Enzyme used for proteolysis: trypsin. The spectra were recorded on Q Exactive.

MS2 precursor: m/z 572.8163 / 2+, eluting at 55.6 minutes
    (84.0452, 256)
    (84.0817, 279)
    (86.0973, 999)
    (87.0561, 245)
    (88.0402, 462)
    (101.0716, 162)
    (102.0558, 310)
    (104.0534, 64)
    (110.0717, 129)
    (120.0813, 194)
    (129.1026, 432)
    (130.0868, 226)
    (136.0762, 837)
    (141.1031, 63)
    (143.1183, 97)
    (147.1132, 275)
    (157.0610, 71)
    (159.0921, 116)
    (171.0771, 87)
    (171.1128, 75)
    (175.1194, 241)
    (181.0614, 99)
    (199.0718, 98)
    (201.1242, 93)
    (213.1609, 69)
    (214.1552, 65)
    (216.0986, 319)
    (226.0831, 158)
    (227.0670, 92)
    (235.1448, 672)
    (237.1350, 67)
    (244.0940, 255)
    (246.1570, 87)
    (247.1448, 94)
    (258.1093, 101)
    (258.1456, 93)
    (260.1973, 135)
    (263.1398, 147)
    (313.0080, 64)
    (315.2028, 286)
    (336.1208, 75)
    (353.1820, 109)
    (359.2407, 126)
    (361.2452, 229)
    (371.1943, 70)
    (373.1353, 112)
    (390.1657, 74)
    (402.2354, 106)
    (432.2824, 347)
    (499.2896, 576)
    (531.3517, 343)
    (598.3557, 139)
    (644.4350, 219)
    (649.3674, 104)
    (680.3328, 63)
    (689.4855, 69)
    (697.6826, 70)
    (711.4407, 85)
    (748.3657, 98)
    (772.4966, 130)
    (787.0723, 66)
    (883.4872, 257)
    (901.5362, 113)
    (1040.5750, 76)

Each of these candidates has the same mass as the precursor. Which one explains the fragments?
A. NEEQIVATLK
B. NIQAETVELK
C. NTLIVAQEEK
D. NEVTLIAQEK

Answer: A (NEEQIVATLK).

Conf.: 99%
Matched peaks: y1 (147.1132); y2 (260.1973); y3 (361.2452); y4 (432.2824); y5 (531.3517); y6 (644.4350); y7 (772.4966); y8 (901.5362); b2 (244.0940); b3 (373.1353); y1-H2O (129.1026); y1-NH3 (130.0868); b2-H2O (226.0831); b2-NH3 (227.0670); a1 (87.0561); a2 (216.0986); internal-EQI-H2O (353.1820); internal-EQI (371.1943); imm. E-H2O (84.0452); imm. K-NH3 (84.0817); imm. L/I (86.0973); imm. Q (101.0716); imm. E (102.0558)
Probably co-isolated: VYGDIVPSPAK (2+, m/z 573.31): b2 (263.1398); y3 (315.2028); y4 (402.2354); y5 (499.2896); y6 (598.3557); y7 (711.4407); y9 (883.4872)